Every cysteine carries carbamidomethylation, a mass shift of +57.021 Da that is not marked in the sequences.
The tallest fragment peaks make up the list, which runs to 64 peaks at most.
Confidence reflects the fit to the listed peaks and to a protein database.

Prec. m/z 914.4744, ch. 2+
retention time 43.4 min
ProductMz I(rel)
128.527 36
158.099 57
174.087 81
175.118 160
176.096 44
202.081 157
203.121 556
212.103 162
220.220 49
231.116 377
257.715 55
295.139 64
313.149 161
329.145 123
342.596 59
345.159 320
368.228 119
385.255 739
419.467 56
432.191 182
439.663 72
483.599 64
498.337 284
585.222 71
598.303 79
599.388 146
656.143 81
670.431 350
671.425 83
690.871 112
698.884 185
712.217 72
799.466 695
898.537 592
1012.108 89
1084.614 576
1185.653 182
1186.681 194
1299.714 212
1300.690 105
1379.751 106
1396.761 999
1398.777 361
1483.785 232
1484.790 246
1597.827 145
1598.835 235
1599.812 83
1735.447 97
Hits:
1) MVNSPNTWVEATLPLR | almost certain
Precursor error: -0.4 ppm
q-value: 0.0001
Taxon: Mus musculus
Neutral mass: 1826.934 Da
Stretches of unproven order: M1-V2, P14-L15
Assigned peaks: 174.087 [internal NS-CO]; 175.118 [y1]; 202.081 [internal NS]; 203.121 [a2]; 212.103 [internal PN]; 231.116 [b2]; 295.139 [internal PNT-H2O]; 313.149 [internal PNT]; 345.159 [b3]; 368.228 [y3-NH3]; 385.255 [y3]; 432.191 [b4]; 498.337 [y4]; 599.388 [y5]; 670.431 [y6]; 698.884 [y12++]; 799.466 [y7]; 898.537 [y8]; 1084.614 [y9]; 1185.653 [y10]; 1299.714 [y11]; 1379.751 [y12-NH3]; 1396.761 [y12]; 1483.785 [y13]; 1484.790 [y13 isotope]; 1597.827 [y14]; 1598.835 [y14 isotope]

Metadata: The sample is from Mus musculus. Sample conditions: strain: B16F10; material: cells; genotype: stable expression of TurboID-MFN2; extract: streptavidin pull-down of biotinylated proteins. Proteins were subjected to digestion with trypsin. Mass spectrometer: Q Exactive. Fragmentation method: HCD.